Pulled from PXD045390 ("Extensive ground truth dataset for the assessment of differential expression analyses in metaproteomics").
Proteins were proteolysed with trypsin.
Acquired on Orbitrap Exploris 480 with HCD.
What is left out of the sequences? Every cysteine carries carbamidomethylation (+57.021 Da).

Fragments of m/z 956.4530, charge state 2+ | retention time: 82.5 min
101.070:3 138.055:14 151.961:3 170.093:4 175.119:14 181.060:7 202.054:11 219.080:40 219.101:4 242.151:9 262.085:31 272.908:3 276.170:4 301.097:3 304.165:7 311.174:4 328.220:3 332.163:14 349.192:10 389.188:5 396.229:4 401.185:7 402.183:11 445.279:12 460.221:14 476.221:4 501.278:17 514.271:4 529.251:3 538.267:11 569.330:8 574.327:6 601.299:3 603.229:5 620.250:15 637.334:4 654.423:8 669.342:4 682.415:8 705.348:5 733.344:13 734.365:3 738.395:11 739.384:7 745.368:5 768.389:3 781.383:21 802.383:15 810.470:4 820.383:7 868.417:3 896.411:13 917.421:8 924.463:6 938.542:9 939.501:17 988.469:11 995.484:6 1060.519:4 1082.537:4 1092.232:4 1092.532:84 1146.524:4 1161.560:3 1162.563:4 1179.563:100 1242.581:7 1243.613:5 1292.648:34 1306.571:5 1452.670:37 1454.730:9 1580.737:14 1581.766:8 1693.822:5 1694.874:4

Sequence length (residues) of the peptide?
Length: 17 residues.

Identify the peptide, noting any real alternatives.
AM(ox)IQCISPVDGSVYAER (high, 99%)

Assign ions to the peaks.
101.070 is Q immonium; 175.119 is y1; 219.080 is b2; 242.151 is internal IQ; 304.165 is y2; 332.163 is b3; 389.188 is internal M(ox)IQ; 402.183 is internal IQC; 460.221 is b4; 538.267 is y4; 603.229 is b5-NH3; 620.250 is b5; 637.334 is y5; 669.342 is b6-CH4SO; 733.344 is b6; 781.383 is y7; 896.411 is y8; 917.421 is b8; 995.484 is y9; 1092.532 is y10; 1161.560 is y11-H2O; 1162.563 is y11-H2O M+1; 1179.563 is y11; 1292.648 is y12; 1452.670 is y13; 1580.737 is y14; 1693.822 is y15